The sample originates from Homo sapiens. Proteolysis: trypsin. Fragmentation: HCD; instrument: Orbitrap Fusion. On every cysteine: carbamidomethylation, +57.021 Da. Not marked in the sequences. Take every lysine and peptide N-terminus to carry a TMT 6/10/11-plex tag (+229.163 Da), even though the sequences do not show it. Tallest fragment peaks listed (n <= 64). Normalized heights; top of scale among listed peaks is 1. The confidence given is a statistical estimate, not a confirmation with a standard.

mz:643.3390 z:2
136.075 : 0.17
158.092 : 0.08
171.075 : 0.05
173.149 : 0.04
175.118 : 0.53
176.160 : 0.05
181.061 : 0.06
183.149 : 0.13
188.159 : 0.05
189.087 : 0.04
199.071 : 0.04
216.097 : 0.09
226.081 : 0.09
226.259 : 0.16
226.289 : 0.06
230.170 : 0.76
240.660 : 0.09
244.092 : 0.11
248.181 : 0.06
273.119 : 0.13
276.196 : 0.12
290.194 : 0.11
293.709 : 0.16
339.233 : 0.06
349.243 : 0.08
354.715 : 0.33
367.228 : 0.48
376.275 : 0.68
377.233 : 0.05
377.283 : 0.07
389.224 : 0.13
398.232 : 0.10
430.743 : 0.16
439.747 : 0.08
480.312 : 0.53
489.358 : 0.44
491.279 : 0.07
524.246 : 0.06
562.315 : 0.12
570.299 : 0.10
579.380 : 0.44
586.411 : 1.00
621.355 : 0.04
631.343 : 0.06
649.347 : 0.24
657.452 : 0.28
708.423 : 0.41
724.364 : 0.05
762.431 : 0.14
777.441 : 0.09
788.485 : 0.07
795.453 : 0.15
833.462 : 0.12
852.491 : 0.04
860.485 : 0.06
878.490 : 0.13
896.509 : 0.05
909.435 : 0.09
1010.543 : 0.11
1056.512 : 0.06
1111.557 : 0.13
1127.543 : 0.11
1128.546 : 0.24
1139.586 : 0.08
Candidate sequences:
  FNASIAYDR 99%
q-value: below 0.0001; Source protein: Argininosuccinate lyase (ASL, P04424); Protein's organism: Homo sapiens; Neutral mass: 1284.663 Da; Stretches of unproven order: Y7-D8
Peak annotations: {"136.075": "imm(Y)", "158.092": "y1-NH3", "175.118": "y1", "230.170": "intact tag", "273.119": "y2-NH3", "349.243": "a1", "377.233": "b1", "491.279": "b2", "524.246": "y4", "562.315": "b3", "621.355": "a4", "631.343": "b4-H2O", "649.347": "b4", "724.364": "y6", "762.431": "b5", "833.462": "b6", "909.435": "y8", "1111.557": "b8"}